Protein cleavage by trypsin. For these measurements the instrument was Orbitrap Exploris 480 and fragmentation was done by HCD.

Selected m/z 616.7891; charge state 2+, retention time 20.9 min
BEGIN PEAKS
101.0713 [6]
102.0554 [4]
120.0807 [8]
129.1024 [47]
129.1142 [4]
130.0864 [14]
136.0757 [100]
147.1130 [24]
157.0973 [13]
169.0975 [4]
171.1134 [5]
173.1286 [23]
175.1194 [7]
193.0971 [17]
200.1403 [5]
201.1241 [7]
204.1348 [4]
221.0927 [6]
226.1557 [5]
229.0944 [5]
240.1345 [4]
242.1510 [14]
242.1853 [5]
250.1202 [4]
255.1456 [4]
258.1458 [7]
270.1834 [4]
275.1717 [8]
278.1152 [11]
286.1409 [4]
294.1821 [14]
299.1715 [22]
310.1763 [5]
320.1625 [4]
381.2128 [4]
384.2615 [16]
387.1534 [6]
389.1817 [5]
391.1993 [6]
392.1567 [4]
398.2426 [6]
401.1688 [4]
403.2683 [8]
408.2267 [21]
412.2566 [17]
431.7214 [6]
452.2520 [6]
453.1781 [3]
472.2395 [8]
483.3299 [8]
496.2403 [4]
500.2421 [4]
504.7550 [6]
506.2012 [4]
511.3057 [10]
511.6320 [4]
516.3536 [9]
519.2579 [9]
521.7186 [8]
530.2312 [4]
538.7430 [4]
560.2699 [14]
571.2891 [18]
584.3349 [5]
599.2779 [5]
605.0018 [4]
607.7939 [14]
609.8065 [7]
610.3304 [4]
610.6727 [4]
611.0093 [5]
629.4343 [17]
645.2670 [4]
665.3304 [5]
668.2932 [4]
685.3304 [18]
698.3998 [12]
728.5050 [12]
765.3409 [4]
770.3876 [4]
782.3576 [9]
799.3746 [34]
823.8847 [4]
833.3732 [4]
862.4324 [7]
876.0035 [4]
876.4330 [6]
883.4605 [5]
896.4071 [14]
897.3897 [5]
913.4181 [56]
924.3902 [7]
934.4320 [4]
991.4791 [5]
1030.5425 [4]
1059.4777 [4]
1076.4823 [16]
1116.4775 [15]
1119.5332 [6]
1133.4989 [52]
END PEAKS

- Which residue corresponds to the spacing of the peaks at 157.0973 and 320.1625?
  The spacing comes out at 163.0652. That corresponds to tyrosine (Y), residue mass 163.0633.

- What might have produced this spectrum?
  VGYNNNYNFK
How sure: almost certain, 99%
Could also be: none close

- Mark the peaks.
  147.1130  y1
294.1821  y2
408.2267  y3
571.2891  y4
685.3304  y5
799.3746  y6
913.4181  y7
1076.4823  y8
538.7430  y8 2+
1133.4989  y9
157.0973  b2
320.1625  b3
130.0864  y1-NH3
391.1993  y3-NH3
1116.4775  y9-NH3
530.2312  b5-H2O
645.2670  b6-NH3
129.1024  a2
193.0971  int(GY-CO)
221.0927  int(GY)
229.0944  int(NN)
250.1202  int(YN-CO)
278.1152  int(YN)
392.1567  int(YNN)
506.2012  int(YNNN)
120.0807  Imm-F
136.0757  Imm-Y

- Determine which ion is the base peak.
  Assignment for m/z 136.0757: Imm-Y, i.e. the immonium ion of tyrosine.